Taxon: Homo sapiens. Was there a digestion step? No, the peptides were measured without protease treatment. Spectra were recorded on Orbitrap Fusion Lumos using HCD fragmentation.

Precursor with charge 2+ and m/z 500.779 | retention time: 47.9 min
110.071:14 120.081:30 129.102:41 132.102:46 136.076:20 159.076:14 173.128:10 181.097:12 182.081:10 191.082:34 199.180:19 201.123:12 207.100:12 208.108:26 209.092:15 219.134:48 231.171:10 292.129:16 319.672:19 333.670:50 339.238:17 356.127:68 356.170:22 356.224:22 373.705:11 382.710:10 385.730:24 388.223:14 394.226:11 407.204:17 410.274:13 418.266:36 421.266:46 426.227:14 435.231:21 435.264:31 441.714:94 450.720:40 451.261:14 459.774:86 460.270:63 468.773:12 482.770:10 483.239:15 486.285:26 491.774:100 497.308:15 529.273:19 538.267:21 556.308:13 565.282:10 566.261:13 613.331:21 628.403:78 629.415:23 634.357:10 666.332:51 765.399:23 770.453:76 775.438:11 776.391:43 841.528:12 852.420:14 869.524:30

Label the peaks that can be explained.
- 132.10: y1+
- 201.12: y2-H2O+
- 208.11: b2-H2O+
- 209.09: b2-NH3+
- 219.13: y2+
- 339.24: internal PLK
- 356.13: b3-NH3+
- 356.22: y7-CH4SO++
- 382.71: b7-H2O++
- 388.22: y7++
- 410.27: internal PLKA
- 418.27: y4+
- 426.23: b8-H2O++
- 435.23: b8++
- 491.77: p-H2O++
- 497.31: internal PLKAS
- 565.28: b5-H2O+
- 566.26: b5-NH3+
- 628.40: y6+
- 765.40: b7-NH3+
- 775.44: y7+
- 852.42: b8-NH3+

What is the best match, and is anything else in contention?
QPM(+15.99)PLKASL [almost certain, 99%]

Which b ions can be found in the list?
b8.

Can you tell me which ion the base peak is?
The peak at m/z 491.774 is p-H2O++: the whole peptide after loss of water.

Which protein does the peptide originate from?
Transmembrane emp24 domain-containing protein 5 (TMED5, Q9Y3A6), residues 50 to 58.

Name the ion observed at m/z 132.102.
The ion at m/z 132.102 is y1+, corresponding to the last residue (L), charge 1+.